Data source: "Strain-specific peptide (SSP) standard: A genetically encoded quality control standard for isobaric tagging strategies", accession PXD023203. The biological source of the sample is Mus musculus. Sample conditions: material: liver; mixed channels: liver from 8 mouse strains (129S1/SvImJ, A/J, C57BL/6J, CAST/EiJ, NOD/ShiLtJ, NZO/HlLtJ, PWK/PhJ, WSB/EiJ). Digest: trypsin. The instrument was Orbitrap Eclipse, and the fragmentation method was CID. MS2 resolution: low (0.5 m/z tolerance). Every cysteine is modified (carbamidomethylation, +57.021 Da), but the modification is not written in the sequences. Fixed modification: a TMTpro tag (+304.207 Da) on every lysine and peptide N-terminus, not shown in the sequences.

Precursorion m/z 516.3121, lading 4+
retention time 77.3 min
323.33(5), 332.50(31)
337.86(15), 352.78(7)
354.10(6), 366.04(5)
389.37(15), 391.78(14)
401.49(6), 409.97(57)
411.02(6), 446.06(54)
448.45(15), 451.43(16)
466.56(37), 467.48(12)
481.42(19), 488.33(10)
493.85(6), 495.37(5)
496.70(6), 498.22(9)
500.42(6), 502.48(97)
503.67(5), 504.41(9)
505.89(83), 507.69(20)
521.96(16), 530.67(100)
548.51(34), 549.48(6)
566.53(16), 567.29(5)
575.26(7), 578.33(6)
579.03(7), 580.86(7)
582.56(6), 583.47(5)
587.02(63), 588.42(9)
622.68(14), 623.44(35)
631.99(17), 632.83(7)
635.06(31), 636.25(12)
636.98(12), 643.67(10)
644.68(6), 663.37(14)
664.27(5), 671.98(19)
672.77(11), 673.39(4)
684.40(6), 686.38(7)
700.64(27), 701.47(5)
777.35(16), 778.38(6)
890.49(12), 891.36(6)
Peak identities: 451.43 (y(1)); 548.51 (y(2)); 409.97 (y(4)^2+); 466.56 (y(5)^2+); 530.67 (y(6)^2+); 587.02 (y(7)^2+); 391.78 (y(7)^3+); 643.67 (y(8)^2+); 671.98 (y(9)^2+); 448.45 (y(9)^3+); 777.35 (b(5)); 890.49 (b(6)); 446.06 (b(6)^2+); 502.48 (b(7)^2+); 566.53 (b(8)^2+); 488.33 (b(2)-H2O); 549.48 (y(2) iso1); 778.38 (b(5) iso1); 891.36 (b(6) iso1)
Peptide candidates: {"NSS[+27.9949]VGLIQLNRPK": "low, 60%", "NS[+27.9949]SVGLIQLNRPK": "very low, 25%"}
Measured neutral mass: 2061.219 Da